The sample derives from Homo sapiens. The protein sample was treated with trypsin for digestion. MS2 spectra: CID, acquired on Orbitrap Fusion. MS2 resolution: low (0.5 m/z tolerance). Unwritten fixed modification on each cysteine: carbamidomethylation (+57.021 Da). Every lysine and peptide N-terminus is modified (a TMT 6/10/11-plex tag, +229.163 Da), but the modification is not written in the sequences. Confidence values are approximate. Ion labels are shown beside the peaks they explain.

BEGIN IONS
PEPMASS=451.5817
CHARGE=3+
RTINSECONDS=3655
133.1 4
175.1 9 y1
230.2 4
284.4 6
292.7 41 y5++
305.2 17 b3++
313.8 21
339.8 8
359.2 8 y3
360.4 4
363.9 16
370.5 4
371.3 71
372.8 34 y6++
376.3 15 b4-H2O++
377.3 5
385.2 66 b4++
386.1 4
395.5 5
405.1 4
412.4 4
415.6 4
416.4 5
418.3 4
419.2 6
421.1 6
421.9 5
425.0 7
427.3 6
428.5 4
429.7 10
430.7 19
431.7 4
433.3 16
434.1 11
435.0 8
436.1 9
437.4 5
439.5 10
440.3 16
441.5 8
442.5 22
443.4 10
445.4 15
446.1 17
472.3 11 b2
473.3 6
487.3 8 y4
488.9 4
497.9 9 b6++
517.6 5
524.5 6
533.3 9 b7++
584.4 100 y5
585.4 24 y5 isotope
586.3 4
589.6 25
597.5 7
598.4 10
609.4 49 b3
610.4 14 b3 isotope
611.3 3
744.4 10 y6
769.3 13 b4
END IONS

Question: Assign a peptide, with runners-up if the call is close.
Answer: LEHCPQALR 99%

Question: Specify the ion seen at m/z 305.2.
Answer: m/z 305.2, ion b3++, the first 3 residues (LEH), charge 2+.

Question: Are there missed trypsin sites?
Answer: Count: 0.

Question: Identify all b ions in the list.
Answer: b2, b3, b4, b6 and b7.

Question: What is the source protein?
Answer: Integrator complex assembly factor BRAT1 (BRAT1, Q6PJG6), residues 305 to 313.